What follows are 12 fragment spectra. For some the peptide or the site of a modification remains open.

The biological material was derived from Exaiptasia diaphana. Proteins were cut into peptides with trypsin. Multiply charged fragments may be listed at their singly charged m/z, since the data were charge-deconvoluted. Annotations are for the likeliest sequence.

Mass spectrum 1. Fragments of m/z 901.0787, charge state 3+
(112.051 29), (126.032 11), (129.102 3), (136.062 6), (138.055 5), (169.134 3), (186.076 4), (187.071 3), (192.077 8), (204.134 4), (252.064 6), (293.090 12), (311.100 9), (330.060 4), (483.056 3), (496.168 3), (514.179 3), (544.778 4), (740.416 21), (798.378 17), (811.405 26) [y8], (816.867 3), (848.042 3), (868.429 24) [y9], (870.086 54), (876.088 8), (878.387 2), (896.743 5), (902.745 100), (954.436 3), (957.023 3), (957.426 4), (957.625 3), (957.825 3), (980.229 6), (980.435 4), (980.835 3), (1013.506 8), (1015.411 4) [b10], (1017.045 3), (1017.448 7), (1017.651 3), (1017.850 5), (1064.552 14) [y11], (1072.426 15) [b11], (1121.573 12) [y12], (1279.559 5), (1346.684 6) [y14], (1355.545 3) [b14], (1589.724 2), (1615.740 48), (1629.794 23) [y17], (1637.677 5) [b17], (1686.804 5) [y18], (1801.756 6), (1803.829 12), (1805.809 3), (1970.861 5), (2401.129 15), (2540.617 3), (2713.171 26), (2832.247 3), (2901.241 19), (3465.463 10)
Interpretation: DGEP[+15.9949]GDRGNTGP[+15.9949]P[+15.9949]GPQGPVGP[+15.9949]P[+15.9949]GAQGPR (prob. 0.20); alternatively DGEP[+15.9949]GDRGNTGP[+15.9949]P[+15.9949]GPQGPVGPP[+15.9949]GAQGP[+15.9949]R (prob. 0.20); alternatively anything else (prob. 0.60)
The site of the modification is ambiguous.

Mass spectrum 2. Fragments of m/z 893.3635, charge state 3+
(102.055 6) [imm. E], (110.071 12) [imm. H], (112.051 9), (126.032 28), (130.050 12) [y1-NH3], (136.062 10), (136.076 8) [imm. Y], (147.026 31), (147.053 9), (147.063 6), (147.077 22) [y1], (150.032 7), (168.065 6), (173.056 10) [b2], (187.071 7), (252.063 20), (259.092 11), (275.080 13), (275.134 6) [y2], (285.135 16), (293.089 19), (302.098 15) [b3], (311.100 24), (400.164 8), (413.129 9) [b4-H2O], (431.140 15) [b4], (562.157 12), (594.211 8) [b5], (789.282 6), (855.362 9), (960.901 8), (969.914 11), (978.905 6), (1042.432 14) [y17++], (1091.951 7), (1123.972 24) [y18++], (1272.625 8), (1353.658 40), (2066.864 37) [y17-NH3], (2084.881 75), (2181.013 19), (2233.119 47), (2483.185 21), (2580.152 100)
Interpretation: DGEEYPDDVHSWWFAHSQDTQQ as its M+1 isotope (prob. 0.90)
Elemental formula: C118H153N31O42
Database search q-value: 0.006

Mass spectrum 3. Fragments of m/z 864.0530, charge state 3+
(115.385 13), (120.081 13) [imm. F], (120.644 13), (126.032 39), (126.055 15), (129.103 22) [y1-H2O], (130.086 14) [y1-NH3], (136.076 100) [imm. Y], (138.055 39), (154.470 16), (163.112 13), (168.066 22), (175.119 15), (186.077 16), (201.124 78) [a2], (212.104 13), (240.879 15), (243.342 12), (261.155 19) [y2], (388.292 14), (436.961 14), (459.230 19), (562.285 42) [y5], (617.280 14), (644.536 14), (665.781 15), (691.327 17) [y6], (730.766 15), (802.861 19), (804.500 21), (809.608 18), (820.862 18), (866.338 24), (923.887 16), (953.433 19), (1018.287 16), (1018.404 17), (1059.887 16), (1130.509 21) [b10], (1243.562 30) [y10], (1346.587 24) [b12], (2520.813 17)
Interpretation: DLSSFHTNLDTDYQNFESDVNK as its M+1 isotope (prob. 0.60); alternatively anything else (prob. 0.40)

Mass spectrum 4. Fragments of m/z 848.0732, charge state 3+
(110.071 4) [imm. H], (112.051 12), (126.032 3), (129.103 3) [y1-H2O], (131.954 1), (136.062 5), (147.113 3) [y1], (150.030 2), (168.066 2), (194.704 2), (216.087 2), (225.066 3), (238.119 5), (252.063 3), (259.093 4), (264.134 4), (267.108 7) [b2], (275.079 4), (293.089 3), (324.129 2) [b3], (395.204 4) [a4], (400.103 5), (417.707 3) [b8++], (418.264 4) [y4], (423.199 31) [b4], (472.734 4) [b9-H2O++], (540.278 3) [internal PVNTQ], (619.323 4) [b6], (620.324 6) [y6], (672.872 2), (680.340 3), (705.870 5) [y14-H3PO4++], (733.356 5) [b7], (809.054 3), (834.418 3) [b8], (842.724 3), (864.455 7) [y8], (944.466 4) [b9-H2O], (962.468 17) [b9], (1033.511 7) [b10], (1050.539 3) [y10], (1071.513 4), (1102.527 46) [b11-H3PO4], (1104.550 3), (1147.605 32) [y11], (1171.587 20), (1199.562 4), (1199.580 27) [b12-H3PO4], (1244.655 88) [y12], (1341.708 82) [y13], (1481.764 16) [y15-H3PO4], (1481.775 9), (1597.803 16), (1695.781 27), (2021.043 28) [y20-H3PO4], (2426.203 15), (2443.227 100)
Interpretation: HEGVPVNTQAS[+79.9663]PPPSVMLSDSALK as its M+1 isotope (prob. 0.99)
Elemental formula: C106H174N29O39PS
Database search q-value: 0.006

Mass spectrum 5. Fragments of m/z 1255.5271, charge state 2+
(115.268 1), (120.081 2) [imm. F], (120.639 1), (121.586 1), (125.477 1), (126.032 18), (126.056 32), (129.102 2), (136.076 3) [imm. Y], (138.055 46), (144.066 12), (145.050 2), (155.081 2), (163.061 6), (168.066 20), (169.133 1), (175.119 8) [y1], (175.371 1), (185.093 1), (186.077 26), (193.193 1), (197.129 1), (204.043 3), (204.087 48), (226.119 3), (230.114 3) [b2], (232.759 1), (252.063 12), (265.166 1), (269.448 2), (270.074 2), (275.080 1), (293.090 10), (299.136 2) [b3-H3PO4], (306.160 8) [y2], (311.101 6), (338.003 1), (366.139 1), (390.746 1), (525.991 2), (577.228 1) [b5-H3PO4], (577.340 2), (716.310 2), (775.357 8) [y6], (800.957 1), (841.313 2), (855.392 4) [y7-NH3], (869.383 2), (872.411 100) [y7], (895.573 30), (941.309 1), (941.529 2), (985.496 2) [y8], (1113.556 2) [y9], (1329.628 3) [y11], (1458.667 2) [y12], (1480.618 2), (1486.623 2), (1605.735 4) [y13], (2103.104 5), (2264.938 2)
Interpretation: TQS[+79.9663]YDGTAFEESQLPPGWEMR as its M+1 isotope (prob. 0.45); alternatively TQSYDGT[+79.9663]AFEESQLPPGWEMR as its M+1 isotope (prob. 0.40); alternatively TQSY[+79.9663]DGTAFEESQLPPGWEMR as its M+1 isotope (prob. 0.05); alternatively T[+79.9663]QSYDGTAFEESQLPPGWEMR as its M+1 isotope (prob. 0.05)
The site of the modification is ambiguous.

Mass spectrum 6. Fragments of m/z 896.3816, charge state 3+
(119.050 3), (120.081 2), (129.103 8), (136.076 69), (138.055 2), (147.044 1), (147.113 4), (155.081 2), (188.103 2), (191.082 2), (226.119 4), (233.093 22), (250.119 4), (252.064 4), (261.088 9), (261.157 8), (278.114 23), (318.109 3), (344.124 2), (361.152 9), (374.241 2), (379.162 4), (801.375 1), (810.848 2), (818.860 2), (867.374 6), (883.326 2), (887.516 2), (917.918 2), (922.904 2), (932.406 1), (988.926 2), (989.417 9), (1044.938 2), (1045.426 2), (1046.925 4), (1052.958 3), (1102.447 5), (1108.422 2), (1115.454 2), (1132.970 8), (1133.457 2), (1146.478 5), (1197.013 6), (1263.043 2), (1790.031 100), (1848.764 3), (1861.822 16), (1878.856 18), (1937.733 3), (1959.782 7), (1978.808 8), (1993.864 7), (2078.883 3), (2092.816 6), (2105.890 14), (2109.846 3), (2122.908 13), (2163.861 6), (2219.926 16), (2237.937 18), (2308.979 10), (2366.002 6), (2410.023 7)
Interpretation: none found

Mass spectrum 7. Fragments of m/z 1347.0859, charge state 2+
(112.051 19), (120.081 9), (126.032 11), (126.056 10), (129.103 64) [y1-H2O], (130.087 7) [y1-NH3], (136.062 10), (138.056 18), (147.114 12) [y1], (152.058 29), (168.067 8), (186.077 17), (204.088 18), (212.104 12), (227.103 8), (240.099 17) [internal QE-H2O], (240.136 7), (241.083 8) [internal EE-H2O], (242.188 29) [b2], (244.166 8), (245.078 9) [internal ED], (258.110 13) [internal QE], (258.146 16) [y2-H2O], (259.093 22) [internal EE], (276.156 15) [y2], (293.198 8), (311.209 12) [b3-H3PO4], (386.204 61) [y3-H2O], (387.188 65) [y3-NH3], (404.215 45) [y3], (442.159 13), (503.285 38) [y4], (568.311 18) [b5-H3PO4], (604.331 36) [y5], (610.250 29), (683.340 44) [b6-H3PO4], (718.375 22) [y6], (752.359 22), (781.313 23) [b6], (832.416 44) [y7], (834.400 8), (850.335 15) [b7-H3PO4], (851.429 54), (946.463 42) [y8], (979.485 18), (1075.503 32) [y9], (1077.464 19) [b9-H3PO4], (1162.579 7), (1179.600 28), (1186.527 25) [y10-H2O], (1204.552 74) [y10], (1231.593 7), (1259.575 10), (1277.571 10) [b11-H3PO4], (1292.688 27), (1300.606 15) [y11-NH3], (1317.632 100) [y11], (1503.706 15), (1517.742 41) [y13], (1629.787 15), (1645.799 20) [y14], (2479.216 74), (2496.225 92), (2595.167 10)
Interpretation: KIS[+79.9663]QEDS[+79.9663]VQTVIEENNNTVQEK as its M+1 isotope (prob. 0.99)
Elemental formula: C104H176N30O49P2

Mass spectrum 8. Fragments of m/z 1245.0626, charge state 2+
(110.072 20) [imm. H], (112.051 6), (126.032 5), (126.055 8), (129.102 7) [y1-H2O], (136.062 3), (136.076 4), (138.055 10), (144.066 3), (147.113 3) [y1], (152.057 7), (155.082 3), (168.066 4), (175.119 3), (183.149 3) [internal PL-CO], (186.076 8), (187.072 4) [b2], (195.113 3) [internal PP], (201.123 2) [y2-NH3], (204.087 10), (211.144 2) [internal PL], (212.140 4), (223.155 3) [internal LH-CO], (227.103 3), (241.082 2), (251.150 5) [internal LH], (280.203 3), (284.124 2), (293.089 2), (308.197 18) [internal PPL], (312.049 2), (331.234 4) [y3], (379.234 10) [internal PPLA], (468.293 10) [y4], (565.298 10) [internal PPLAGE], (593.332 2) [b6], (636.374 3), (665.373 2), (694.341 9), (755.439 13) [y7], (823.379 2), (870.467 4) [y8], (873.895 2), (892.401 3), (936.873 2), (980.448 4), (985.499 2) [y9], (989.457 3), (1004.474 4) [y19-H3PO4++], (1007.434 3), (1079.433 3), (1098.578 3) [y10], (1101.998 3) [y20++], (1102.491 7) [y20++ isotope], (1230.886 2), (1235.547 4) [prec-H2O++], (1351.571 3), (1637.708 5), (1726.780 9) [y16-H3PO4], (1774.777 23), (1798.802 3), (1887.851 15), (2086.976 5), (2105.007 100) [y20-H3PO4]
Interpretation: EGVPPLAGEEES[+79.9663]DIDDSSLHLAK as its M+1 isotope (prob. 0.99)
Elemental formula: C102H163N26O44P

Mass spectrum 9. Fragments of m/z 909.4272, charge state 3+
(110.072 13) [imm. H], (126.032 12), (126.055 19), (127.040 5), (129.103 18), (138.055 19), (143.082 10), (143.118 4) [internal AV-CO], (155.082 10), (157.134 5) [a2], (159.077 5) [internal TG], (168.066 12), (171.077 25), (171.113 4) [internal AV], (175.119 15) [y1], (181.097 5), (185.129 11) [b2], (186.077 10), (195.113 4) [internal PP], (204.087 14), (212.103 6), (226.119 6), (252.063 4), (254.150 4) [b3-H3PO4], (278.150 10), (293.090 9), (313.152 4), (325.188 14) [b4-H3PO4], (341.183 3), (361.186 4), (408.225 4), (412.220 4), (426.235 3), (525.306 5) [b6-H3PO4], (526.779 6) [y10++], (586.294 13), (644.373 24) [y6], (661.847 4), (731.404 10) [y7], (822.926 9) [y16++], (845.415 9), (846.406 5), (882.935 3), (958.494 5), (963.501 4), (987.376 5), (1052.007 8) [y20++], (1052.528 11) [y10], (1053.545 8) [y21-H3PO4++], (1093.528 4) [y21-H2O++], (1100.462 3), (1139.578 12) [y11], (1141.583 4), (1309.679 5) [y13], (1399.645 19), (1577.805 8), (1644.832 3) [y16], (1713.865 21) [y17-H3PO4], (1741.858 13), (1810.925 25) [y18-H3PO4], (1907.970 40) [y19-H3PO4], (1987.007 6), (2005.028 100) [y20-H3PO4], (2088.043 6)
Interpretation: IAS[+79.9663]AVTPPPS[+79.9663]PTHGISPSHSPTLTGR as its M+1 isotope (prob. 0.50); alternatively IASAVT[+79.9663]PPPS[+79.9663]PTHGISPSHSPTLTGR as its M+1 isotope (prob. 0.45)
The site of the modification is ambiguous.

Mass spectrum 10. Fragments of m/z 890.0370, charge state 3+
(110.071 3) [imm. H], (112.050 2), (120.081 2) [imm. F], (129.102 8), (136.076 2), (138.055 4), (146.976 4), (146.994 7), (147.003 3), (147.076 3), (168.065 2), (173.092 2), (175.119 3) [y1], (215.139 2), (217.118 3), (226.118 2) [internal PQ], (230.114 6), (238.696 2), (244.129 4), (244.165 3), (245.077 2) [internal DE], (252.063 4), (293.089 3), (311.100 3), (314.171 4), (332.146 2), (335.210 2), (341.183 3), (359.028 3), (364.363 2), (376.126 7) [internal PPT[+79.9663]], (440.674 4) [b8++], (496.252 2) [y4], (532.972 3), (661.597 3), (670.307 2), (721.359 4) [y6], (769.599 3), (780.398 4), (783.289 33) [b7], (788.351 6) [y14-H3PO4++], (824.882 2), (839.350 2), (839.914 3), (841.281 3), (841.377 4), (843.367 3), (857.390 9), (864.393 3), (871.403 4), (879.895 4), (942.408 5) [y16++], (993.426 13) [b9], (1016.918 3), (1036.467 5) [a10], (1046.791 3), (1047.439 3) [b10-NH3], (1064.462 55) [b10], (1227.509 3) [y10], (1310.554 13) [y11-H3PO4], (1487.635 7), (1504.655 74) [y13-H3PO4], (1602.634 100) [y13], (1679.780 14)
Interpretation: THDENGEPLAPPT[+79.9663]PNQS[+79.9663]PQSSFR as its M+2 isotope (prob. 0.90)
Elemental formula: C106H162N32O45P2

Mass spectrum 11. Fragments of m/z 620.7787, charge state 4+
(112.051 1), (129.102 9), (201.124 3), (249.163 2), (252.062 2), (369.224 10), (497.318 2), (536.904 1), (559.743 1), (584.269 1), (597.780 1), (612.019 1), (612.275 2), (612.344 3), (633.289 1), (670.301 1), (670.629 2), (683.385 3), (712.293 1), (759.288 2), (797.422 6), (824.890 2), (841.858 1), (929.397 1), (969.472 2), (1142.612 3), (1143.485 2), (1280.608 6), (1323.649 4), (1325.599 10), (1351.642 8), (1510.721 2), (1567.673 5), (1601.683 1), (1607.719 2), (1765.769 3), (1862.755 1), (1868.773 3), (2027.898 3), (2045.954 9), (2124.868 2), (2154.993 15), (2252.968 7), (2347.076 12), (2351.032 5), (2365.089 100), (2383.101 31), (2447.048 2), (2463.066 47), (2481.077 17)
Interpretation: unassigned

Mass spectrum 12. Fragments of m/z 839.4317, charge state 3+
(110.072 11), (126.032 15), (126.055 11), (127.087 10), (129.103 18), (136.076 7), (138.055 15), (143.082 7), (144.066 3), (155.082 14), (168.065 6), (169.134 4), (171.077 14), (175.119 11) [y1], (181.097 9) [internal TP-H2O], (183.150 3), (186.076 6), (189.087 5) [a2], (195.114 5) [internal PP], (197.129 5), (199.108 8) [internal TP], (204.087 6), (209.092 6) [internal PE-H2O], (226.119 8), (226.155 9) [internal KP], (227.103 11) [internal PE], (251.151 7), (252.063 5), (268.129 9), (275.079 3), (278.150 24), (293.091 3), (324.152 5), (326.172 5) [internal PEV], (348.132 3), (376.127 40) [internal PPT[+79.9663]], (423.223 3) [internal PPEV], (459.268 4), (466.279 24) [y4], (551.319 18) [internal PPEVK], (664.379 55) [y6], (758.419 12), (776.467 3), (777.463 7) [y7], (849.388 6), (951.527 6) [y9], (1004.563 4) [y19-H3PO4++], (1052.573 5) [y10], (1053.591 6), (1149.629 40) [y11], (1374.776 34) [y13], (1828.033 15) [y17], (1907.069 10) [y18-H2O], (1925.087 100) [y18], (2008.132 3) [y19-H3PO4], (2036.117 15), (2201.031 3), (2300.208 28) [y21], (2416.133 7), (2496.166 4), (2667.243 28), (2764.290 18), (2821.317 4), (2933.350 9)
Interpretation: DTPPT[+79.9663]PPEVKPKPTSSLPTPPPR (prob. 0.75); alternatively DT[+79.9663]PPTPPEVKPKPTSSLPTPPPR (prob. 0.25)
The site of the modification is ambiguous.